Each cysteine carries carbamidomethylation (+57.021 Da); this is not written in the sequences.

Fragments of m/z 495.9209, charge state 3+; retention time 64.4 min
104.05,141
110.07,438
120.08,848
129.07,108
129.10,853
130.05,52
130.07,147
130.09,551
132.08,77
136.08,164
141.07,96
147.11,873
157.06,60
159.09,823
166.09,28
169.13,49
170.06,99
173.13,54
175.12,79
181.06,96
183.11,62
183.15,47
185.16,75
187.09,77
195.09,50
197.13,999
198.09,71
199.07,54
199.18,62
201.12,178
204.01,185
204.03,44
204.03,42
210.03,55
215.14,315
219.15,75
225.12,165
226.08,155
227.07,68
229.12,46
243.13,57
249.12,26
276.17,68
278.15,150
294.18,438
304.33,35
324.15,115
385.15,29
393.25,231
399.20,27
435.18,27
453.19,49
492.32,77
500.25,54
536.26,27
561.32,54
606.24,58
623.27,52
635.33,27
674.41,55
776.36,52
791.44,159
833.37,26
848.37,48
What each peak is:
110.07 immonium H
120.08 immonium F
129.10 y1-18
130.09 y1-17
147.11 y1
159.09 immonium W
195.09 int. HG
197.13 y3^2+
215.14 a2
225.12 b2-18
243.13 b2
276.17 y2-18
294.18 y2
324.15 int. WH
393.25 y3
399.20 int. GNQV
435.18 int. EWH-18
453.19 int. EWH
492.32 y4
791.44 y7
848.37 b7-18
Rank 1: ELEWHGNQVVFK - 99%
Mods: none
Chemical formula: C69H100N18O19
Precursor mass error: -0.2 ppm
Observed mass: 1484.741 Da
Residues whose order the peaks leave open: E1-L2, E3-H5, G6-Q8

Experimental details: Peptides were generated by digestion with trypsin. For these measurements the instrument was Q Exactive.